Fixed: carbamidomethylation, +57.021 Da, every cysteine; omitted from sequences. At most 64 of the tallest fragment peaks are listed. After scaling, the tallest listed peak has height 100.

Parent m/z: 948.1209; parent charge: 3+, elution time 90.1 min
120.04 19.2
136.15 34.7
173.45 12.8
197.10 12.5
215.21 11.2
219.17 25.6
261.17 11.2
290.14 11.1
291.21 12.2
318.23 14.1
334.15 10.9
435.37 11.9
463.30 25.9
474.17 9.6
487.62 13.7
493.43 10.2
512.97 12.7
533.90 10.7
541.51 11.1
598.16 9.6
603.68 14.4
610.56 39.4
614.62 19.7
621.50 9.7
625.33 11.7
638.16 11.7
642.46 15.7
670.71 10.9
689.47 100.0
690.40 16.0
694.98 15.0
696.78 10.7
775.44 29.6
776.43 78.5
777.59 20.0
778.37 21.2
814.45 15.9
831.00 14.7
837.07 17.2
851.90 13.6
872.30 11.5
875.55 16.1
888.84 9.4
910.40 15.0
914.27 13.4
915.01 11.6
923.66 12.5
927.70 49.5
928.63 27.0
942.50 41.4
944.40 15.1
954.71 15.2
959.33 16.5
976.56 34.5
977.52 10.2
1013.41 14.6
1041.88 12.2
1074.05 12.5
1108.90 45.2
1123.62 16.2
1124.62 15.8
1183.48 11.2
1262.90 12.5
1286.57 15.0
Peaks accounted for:
- y3, 291.21
- y5, 463.30
- y7, 689.47
- y8, 776.43
- y9, 875.55
- y10, 976.56
- y11, 1123.62
- b3, 318.23
- b6, 642.46
- b8, 814.45
- b9, 927.70
- b6-NH3, 625.33
- a3, 290.14
- precursor-H2O+++, 942.50
- F immonium, 120.04
- Y immonium, 136.15
- y7 M+1, 690.40
- y8 M+1, 777.59
- b9 M+1, 928.63
- y10 M+1, 977.52
Possible identities: {"MGEPNLTALPVSSYSATFTVSPEGDGSK": "90%"}
Modifications: none; Molecular formula: C123H192N30O45S; Monoisotopic mass: 2841.3379 Da; Matched intensity: 46%; Observed mass: 2841.341 Da; Order not fixed by the main ion series: M1-E3, P4-L6, T7-A8, P10-T17, P22-E23, G24-D25, G26-K28

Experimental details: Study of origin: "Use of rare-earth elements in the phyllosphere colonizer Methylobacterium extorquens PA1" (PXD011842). The sample under study is from Methylorubrum extorquens PA1. Sample conditions: strain: PA1; material: bacterial cells. The protease used was trypsin. Mass spectrometer: Orbitrap Fusion. Fragmentation method: HCD. The fragment scans are low resolution (about ±0.5 m/z).